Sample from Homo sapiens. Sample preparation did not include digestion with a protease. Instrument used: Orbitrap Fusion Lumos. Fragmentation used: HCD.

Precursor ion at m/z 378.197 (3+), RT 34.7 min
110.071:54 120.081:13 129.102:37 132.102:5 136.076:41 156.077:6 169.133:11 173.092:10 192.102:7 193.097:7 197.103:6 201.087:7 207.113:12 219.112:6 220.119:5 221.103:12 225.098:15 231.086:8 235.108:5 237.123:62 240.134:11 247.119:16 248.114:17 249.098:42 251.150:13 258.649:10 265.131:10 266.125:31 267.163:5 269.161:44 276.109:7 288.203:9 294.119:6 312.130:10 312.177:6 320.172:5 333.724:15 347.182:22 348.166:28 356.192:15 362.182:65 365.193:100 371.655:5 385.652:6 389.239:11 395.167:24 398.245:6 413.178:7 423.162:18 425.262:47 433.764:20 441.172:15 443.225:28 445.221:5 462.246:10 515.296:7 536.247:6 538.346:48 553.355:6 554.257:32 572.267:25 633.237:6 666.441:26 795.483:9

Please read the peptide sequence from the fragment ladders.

Neutral mass 1131.569 Da (precursor m/z 378.197, 3+).

We read the y series from the C-terminus, starting from water plus a proton (19.018):
y1 132.102: +113.084 = L/I
y2 269.161: +137.059 = H
y3 356.192: +87.031 = S
y4 443.225: +87.033 = S
y5 572.267: +129.042 = E
From the last y ion to the intact peptide (MH+): 560.31 = an unresolved gap

b ions, from the N-terminus, starting at a proton (1.007):
b2 266.125: +265.118 = a gap that could be H + Q
b3 365.193: +99.068 = V
b4 462.246: +97.053 = P

Across the two ladders, b 462.246 to the complement of y 572.267: 99.07 = V

These steps get as far as [265.118]VPVESSHL, leaving the gaps open. Any L could be I.

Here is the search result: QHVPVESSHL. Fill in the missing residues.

265.118 Da is QH, whose residues add up to 265.117.
Whole peptide: calculated 1131.567 Da, measured 1131.569.

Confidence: 99%
Identified fragments: 110.071 -> immonium H, 132.102 -> y1, 248.114 -> b2-H2O, 249.098 -> b2-NH3, 251.150 -> y2-H2O, 266.125 -> b2, 269.161 -> y2, 294.119 -> internal SSH-H2O, 312.130 -> internal SSH, 347.182 -> b3-H2O, 348.166 -> b3-NH3, 356.192 -> y3, 365.193 -> b3, 441.172 -> internal ESSH, 443.225 -> y4, 445.221 -> b4-NH3, 462.246 -> b4, 554.257 -> y5-H2O, 572.267 -> y5
Probable co-eluting peptide: TYAEKLHRL (3+, m/z 377.55): 288.203 -> y2, 425.262 -> y3, 538.346 -> y4, 666.441 -> y5, 795.483 -> y6